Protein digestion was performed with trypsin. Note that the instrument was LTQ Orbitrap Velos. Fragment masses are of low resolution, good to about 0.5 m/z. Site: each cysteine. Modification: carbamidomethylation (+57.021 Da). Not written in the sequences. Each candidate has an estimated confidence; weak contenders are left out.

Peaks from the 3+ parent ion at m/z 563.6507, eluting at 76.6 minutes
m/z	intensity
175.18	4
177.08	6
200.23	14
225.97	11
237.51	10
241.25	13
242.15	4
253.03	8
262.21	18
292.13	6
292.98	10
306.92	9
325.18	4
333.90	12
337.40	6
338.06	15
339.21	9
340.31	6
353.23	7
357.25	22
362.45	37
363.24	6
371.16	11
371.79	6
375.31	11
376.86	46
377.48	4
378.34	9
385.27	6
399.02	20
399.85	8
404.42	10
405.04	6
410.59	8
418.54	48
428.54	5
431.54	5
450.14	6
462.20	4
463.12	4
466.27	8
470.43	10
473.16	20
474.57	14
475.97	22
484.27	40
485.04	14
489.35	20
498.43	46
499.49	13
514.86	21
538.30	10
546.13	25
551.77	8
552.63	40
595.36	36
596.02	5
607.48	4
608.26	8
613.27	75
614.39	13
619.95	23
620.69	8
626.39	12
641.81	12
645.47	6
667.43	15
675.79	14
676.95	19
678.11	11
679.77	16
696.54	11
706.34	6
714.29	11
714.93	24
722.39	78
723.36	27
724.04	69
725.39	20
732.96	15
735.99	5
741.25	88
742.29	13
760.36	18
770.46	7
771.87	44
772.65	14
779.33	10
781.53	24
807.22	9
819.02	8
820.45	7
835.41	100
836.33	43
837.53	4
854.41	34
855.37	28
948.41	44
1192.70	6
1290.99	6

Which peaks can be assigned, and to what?
y2 +DK at 262.21; y3 +H at 399.02; y3^2 at 200.23; y4 +V at 498.43; y5 +D at 613.27; y6 +Q at 741.25; y6^2 at 371.16; y7 +L at 854.41; y8^2 +I at 484.27; y10^2 +RD at 619.95; y12^2 +II at 732.96; b3 +[-17.0265]-QLI at 338.06; b5 +IR at 607.48; b6 +D at 722.39; b7 +I at 835.41; b7^2 at 418.54; b8 +L at 948.41; b12^2 at 714.29; b13^2 +D at 771.87; y4 13C at 499.49; y5 13C at 614.39; b6 13C at 723.36; y6 13C at 742.29; b7 13C at 836.33

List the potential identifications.
1. [-17.0265]-QLIIRDILQDVHDK | 0.99

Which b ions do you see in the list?
b3, b5, b6, b7, b8, b12 and b13.